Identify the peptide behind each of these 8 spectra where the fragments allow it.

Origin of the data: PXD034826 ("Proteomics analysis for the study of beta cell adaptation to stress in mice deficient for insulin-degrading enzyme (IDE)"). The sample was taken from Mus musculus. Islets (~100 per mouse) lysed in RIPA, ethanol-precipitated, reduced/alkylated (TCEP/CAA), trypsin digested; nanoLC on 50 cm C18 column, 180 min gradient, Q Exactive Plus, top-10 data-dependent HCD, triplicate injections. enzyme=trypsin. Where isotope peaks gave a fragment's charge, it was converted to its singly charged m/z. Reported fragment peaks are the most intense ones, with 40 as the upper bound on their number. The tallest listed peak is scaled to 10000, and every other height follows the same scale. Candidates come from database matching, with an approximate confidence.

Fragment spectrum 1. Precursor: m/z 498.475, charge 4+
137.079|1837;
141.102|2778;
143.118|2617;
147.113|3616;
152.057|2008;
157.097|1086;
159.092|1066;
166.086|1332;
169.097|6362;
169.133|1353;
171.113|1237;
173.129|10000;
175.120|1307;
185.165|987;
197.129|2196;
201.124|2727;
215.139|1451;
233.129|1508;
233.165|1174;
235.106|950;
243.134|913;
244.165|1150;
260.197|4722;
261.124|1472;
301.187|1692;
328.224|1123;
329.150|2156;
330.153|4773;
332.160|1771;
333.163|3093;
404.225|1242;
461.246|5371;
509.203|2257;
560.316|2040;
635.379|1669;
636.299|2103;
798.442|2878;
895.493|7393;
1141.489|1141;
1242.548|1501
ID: SLPSVETLGC[+57.0215]TSVIC[+57.0215]SDK + a calcium ion in place of two protons (+37.947 Da) (site open)
Estimated confidence: 25%
Annotated peaks: 147.113 [y1], 509.203 [y4], 201.124 [b2], 166.086 [y3-H2O 2+], 173.129 [a2]

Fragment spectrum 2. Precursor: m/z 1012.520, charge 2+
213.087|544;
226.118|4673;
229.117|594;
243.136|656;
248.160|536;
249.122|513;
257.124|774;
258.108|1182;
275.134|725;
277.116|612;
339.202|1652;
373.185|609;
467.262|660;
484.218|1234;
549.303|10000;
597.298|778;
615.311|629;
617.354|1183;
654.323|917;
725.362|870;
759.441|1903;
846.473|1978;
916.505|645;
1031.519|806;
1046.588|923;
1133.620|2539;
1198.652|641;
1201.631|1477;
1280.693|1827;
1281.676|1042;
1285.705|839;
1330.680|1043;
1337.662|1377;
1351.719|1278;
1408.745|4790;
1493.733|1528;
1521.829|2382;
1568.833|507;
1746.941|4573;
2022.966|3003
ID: EFPQLGAFSSLSPIPGFTK as its M+1 isotope
Estimated confidence: 90%
Annotated peaks: 248.160 [y2], 549.303 [y5], 759.441 [y7], 846.473 [y8], 1046.588 [y10], 1133.620 [y11], 1280.693 [y12], 1351.719 [y13], 1408.745 [y14], 1521.829 [y15], 1746.941 [y17], 277.116 [b2], 615.311 [b5], 484.218 [b4-H2O], 597.298 [b5-H2O], 654.323 [b6-H2O], 725.362 [b7-H2O], 249.122 [a2], 226.118 [internal PQ], 339.202 [internal PQL], 373.185 [internal FPQ], 467.262 [internal PQLGA]

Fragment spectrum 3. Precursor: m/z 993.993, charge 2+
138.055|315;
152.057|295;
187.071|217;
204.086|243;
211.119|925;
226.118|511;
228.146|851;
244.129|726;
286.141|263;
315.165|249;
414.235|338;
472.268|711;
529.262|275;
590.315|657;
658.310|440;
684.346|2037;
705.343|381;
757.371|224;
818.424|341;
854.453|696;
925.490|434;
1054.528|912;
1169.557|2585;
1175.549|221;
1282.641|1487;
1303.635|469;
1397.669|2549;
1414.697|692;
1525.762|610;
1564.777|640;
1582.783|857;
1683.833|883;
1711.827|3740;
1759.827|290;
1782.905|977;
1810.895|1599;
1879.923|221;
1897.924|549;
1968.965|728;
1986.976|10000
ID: ARPFPDGLAEDIDKGEVSA
Estimated confidence: 99%
Annotated peaks: 590.315 [y6], 705.343 [y7], 818.424 [y8], 1303.635 [y13], 1759.827 [y17], 228.146 [b2], 472.268 [b4], 684.346 [b6], 854.453 [b8], 925.490 [b9], 1054.528 [b10], 1169.557 [b11], 1282.641 [b12], 1397.669 [b13], 1525.762 [b14], 1582.783 [b15], 1711.827 [b16], 1810.895 [b17], 1897.924 [b18], 211.119 [b2-NH3], 1564.777 [b15-H2O], 1879.923 [b18-H2O], 1683.833 [a16], 1782.905 [a17], 1986.976 [prec], 187.071 [internal GE], 244.129 [internal DK], 286.141 [internal DGL], 315.165 [internal KGE], 414.235 [internal IDKG]

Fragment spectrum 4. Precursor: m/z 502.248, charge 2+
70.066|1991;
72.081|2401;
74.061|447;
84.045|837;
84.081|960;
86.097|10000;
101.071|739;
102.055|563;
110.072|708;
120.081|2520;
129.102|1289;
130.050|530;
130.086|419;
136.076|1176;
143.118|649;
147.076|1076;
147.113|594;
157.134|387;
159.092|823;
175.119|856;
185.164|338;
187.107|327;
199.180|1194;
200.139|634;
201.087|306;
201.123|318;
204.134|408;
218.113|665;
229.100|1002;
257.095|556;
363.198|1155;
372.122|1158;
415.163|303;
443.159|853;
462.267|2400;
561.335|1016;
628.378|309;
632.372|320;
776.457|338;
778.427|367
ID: C[+39.9949]LDAVVSTR
Estimated confidence: 75%
Annotated peaks: 175.119 [y1], 363.198 [y3], 462.267 [y4], 561.335 [y5], 632.372 [y6], 257.095 [b2], 372.122 [b3], 443.159 [b4], 229.100 [a2], 415.163 [a4], 187.107 [internal VS], 72.081 [imm(V)], 74.061 [imm(T)], 86.097 [imm(L/I)]

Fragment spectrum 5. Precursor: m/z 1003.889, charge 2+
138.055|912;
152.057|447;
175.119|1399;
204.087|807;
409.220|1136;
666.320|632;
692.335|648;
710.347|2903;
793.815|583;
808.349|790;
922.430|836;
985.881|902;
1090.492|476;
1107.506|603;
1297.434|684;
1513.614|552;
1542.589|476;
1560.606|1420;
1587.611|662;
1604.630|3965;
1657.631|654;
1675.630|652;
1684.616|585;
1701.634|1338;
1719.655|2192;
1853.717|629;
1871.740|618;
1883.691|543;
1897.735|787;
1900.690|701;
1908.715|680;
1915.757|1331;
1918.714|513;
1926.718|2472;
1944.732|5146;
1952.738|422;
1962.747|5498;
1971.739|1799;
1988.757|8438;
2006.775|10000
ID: TADDGC[+57.0215]LENAPDTAEFSR and a calcium ion in place of two protons (+37.947 Da), position not fixed by the fragments
Estimated confidence: 40%
Annotated peaks: 175.119 [y1], 409.220 [y3], 710.347 [y6], 922.430 [y8], 1107.506 [y10], 1604.630 [y14], 1719.655 [y15], 1297.434 [b12], 692.335 [y6-H2O], 808.349 [y7-NH3], 1587.611 [y14-NH3], 793.815 [y14-H2O 2+], 2006.775 [prec]

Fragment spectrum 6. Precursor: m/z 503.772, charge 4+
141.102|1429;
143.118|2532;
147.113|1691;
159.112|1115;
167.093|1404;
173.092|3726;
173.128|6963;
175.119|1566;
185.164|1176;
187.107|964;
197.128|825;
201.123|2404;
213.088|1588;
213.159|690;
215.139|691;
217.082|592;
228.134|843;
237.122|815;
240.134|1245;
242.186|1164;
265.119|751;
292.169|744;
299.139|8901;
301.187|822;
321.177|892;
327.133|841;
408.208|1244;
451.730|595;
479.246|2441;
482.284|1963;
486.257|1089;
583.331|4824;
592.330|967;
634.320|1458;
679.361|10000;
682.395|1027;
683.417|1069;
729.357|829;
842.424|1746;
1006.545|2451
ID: SIEKPVHQGPDAAVTGHIR
Estimated confidence: 90%
Annotated peaks: 175.119 [y1], 482.284 [y4], 583.331 [y5], 292.169 [y5 2+], 682.395 [y6], 201.123 [b2], 173.128 [a2]

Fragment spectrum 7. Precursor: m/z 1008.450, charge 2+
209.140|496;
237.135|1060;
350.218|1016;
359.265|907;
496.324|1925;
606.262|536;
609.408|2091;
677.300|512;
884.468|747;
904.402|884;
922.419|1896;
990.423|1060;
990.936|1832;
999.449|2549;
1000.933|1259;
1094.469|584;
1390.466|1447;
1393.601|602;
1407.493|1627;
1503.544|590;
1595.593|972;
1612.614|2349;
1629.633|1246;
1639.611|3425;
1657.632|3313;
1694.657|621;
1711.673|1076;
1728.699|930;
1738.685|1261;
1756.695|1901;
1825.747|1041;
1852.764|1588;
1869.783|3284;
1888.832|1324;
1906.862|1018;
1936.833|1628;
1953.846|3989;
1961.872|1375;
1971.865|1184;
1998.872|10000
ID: QQTQHAVEGDC[+57.0215]DIHVLK, carrying a calcium ion in place of two protons (+37.947 Da) at an undetermined site
Estimated confidence: 40%
Annotated peaks: 359.265 [y3], 496.324 [y4], 609.408 [y5], 884.468 [y7], 1393.601 [y12], 1407.493 [b12], 1657.632 [b14], 1756.695 [b15], 1869.783 [b16], 606.262 [b5-NH3], 677.300 [b6-NH3], 1390.466 [b12-NH3], 1503.544 [b13-NH3], 1639.611 [b14-H2O], 1738.685 [b15-H2O], 1852.764 [b16-NH3], 1629.633 [a14], 1728.699 [a15], 999.449 [prec-H2O 2+], 209.140 [internal HV-CO], 237.135 [internal HV], 350.218 [internal IHV]

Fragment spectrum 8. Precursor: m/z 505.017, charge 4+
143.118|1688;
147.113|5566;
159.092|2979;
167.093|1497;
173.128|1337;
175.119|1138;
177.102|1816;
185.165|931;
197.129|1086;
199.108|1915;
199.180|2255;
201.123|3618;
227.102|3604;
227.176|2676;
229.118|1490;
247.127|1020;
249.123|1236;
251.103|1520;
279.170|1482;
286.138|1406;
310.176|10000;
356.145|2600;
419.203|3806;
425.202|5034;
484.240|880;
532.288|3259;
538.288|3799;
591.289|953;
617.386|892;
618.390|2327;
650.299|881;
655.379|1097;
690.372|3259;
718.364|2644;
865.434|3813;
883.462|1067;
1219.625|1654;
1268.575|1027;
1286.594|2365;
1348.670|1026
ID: [+57.0215]-EIHLWFKPEELIDYK
Estimated confidence: 15%
Alternative assignments: EIH[+57.0215]LWFKPEELIDYK 15%; E[+57.0215]IHLWFKPEELIDYK 5%
These differ only in where the modification sits.
Annotated peaks, assuming the first: 147.113 [y1], 310.176 [y2], 425.202 [y3], 538.288 [y4], 419.203 [b3-H2O], 532.288 [b4-H2O], 718.364 [b5-H2O], 865.434 [b6-H2O], 1219.625 [b9-H2O], 1348.670 [b10-H2O], 199.108 [internal PE-CO], 199.180 [internal LI-CO], 201.123 [internal ID-CO], 227.102 [internal PE], 227.176 [internal LI], 229.118 [internal ID], 356.145 [internal PEE], 484.240 [internal KPEE], 159.092 [imm(W)]